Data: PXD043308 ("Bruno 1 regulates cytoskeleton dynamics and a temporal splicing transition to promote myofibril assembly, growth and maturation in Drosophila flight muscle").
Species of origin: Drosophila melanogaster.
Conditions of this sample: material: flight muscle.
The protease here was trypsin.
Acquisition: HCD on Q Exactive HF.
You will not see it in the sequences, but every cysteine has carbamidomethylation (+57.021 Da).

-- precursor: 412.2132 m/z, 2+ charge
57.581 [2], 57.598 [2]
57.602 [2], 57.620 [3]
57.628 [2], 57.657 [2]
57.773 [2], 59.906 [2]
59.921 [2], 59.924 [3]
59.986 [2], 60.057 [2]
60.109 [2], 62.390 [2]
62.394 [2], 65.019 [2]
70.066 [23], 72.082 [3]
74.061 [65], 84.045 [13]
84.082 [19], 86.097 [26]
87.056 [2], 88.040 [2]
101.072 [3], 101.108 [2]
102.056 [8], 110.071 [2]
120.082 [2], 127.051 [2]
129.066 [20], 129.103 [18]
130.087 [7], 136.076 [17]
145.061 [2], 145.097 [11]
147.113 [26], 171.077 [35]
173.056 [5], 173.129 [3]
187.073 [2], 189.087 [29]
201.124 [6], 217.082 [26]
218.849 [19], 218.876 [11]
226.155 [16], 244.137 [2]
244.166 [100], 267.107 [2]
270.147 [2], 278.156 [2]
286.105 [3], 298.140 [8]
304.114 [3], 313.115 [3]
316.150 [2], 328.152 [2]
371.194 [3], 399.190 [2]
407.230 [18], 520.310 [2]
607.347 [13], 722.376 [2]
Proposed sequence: TDSLYPK, confident
Formula: C37H58N8O13
Theoretical neutral mass: 822.4123 Da
Precursor error: -0.6 ppm
Bond coverage: 6 of 6
Observed mass: 822.412 Da
Peak assignments: 147.113 -> y1 +K, 244.166 -> y2 +P, 407.230 -> y3 +Y, 520.310 -> y4 +L, 607.347 -> y5 +S, 722.376 -> y6 +D, 217.082 -> b2 +TD, 304.114 -> b3 +S, 129.103 -> y1-H2O, 130.087 -> y1-NH3, 226.155 -> y2-H2O, 286.105 -> b3-H2O, 399.190 -> b4-H2O, 74.061 -> a1, 189.087 -> a2, 173.129 -> internal SL-CO, 201.124 -> internal SL, 298.140 -> internal DSL-H2O, 316.150 -> internal DSL, 70.066 -> P immonium, 84.082 -> K-NH3 immonium, 86.097 -> L/I immonium, 88.040 -> D immonium, 101.108 -> K immonium, 136.076 -> Y immonium